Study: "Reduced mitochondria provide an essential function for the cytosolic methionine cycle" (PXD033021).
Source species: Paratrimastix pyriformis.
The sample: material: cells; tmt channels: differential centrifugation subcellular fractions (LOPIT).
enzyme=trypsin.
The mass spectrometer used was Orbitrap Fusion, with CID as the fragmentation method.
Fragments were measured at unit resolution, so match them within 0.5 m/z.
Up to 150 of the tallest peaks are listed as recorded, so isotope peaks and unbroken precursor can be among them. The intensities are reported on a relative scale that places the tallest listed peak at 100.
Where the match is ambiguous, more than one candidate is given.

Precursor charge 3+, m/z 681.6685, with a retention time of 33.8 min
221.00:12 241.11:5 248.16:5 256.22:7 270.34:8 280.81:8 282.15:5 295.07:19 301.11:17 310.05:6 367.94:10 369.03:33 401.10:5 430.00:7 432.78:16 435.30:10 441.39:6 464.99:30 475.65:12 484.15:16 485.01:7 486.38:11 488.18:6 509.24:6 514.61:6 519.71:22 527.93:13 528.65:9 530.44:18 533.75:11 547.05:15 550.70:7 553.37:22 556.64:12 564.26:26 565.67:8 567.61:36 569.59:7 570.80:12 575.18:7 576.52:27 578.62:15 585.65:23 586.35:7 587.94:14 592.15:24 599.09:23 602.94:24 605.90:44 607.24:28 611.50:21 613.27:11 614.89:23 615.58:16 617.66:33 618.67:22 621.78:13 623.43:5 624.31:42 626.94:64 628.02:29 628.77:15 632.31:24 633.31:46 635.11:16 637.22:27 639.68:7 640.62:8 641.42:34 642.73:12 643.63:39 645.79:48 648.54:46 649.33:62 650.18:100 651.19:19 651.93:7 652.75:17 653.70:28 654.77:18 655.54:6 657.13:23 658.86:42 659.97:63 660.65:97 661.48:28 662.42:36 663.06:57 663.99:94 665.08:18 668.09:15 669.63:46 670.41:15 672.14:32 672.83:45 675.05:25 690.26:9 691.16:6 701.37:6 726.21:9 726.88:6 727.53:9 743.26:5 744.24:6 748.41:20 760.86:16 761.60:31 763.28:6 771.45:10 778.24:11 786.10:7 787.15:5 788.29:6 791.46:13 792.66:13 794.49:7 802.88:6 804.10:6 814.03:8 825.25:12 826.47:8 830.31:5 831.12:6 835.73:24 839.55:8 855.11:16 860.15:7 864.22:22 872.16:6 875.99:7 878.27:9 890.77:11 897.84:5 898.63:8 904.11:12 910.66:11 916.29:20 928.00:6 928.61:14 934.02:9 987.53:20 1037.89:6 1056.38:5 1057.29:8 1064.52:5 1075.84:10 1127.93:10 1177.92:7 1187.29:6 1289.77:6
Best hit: (tmt)-ATQEQEAQHQAAM(ox)AQR
Probability: 99%
Formula: C79[13C]4H136N27[15N]O30S; Share of listed intensity explained: 13%; Bond coverage: 9 of 15; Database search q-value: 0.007; From protein: Kinesin-like protein (PAPYR_5627, A0ABQ8UHD6); Organism: Paratrimastix pyriformis; Neutral mass: 2041.984 Da
Peaks accounted for: 301.11: b1 | 464.99: y8^2 | 528.65: y9^2 | 530.44: b3 | 564.26: y10^2 | 592.15: y5 | 626.94: b9^2 | 641.42: b4-H2O | 663.06: y6 | 791.46: y7 | 835.73: b13^2 | 872.16: y15^2 | 928.61: y8 | 987.53: b7 | 1056.38: y9